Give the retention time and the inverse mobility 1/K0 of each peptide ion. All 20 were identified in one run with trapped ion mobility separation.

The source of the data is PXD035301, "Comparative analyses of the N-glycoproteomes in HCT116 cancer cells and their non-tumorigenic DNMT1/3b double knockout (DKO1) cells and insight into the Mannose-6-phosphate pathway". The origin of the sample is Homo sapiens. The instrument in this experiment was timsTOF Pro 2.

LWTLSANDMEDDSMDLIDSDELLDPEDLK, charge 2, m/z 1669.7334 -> 1/K0 1.422, RT 51.2 min
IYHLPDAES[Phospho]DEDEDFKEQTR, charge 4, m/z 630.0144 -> 1/K0 0.859, RT 26.4 min
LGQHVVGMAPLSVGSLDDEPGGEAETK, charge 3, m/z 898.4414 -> 1/K0 1.005, RT 34.1 min
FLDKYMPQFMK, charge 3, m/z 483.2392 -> 1/K0 0.782, RT 36.9 min
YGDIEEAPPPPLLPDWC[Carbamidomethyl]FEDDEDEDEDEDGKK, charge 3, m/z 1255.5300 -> 1/K0 1.129, RT 46.2 min
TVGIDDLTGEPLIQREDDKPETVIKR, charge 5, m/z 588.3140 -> 1/K0 0.855, RT 31.8 min
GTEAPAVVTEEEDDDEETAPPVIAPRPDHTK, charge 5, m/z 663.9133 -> 1/K0 0.862, RT 28.1 min
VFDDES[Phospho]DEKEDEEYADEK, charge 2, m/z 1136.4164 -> 1/K0 1.195, RT 20.9 min
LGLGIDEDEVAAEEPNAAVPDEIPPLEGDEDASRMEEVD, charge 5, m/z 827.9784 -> 1/K0 1.075, RT 48.4 min
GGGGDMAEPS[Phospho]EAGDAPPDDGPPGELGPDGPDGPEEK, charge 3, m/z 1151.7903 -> 1/K0 1.059, RT 32.0 min
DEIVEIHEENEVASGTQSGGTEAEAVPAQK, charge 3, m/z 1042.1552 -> 1/K0 1.034, RT 26.9 min
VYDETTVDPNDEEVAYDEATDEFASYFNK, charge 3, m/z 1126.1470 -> 1/K0 1.090, RT 48.8 min
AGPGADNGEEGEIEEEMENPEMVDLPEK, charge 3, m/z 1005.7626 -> 1/K0 1.099, RT 39.9 min
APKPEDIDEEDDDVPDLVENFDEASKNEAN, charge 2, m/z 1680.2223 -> 1/K0 1.450, RT 39.7 min
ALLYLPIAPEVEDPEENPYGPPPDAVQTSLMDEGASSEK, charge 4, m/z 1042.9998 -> 1/K0 1.206, RT 50.1 min
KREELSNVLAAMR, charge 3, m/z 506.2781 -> 1/K0 0.808, RT 24.2 min
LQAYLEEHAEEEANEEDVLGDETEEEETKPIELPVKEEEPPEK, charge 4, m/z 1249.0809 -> 1/K0 1.201, RT 36.6 min
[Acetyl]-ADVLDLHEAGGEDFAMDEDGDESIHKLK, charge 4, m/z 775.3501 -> 1/K0 0.962, RT 37.7 min
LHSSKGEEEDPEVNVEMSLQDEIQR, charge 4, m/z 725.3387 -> 1/K0 0.802, RT 31.1 min
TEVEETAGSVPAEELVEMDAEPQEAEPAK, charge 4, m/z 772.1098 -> 1/K0 0.998, RT 38.4 min